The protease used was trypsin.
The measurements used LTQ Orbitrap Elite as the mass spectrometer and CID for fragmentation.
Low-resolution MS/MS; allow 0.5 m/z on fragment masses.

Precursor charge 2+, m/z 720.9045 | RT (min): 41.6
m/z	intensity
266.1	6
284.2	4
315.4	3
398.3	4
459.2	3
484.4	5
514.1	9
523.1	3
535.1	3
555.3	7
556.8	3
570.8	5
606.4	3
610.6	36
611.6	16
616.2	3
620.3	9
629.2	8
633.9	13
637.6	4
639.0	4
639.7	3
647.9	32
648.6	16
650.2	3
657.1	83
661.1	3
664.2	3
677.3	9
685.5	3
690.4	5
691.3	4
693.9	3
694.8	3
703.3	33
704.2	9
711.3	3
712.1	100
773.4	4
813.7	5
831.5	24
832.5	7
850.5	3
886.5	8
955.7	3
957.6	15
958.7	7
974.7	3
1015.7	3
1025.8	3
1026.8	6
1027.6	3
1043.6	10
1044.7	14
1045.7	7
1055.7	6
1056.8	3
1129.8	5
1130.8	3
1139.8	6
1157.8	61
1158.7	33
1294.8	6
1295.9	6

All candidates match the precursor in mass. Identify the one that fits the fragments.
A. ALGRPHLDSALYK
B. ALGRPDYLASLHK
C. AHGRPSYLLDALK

Answer B: ALGRPDYLASLHK.

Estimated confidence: confident, 99%
Interpreted peaks: 284.2 y2, 484.4 y4, 555.3 y5, 831.5 y7, 1043.6 y9, 685.5 y12(2+), 398.3 b4, 610.6 b6, 773.4 b7, 886.5 b8, 957.6 b9, 1044.7 b10, 1157.8 b11, 1294.8 b12, 647.9 b12(2+), 266.1 y2-H2O, 712.1 prec-H2O(2+), 611.6 b6 M+1, 832.5 y7 M+1, 958.7 b9 M+1, 1045.7 b10 M+1, 1158.7 b11 M+1, 1295.9 b12 M+1